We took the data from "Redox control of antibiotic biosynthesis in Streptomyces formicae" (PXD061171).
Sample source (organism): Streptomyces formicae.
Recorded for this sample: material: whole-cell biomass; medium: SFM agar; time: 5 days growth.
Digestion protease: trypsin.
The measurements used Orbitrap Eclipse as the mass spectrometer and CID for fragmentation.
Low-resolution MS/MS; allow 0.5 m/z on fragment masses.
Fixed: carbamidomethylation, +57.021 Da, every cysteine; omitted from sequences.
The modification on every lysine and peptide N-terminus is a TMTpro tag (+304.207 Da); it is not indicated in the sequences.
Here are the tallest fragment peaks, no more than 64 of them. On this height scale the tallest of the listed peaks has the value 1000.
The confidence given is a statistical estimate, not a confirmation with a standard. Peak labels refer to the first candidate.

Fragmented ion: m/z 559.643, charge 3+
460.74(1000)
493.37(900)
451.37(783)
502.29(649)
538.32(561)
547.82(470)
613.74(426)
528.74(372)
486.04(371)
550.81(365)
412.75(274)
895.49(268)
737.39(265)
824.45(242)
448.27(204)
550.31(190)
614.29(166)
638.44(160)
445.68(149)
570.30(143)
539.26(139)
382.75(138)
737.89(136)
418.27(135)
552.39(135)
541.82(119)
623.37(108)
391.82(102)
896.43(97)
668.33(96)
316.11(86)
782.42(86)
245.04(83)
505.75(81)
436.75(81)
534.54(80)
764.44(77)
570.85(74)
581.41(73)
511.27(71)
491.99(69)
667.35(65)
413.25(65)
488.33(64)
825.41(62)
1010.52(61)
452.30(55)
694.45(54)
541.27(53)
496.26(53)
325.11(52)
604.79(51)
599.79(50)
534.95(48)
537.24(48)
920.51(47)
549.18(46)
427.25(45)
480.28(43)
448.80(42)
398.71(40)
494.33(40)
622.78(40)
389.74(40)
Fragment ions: 382.75 [y4-H2O++]; 391.82 [y4++]; 412.75 [b4++]; 418.27 [b1]; 427.25 [y5++]; 448.27 [b5++]; 451.37 [y1]; 452.30 [y1 iso1]; 505.75 [b6++]; 511.27 [y6-H2O++]; 538.32 [y2]; 539.26 [y2 iso1]; 570.30 [b7++]; 581.41 [b2]; 604.79 [b8-H2O++]; 613.74 [b8++]; 638.44 [b3]; 667.35 [y3]; 764.44 [y4-H2O]; 782.42 [y4]; 824.45 [b4]; 825.41 [b4 iso1]; 895.49 [b5]; 896.43 [b5 iso1]; 1010.52 [b6]
Possible identities:
- LYGWADESK [almost certain]
Explained intensity: 39%
Bond coverage: 8 of 8
Species: Streptomyces formicae
Measured neutral mass: 1675.907 Da
Peptide ends: one end was not made by the enzyme
Stretches of unproven order: none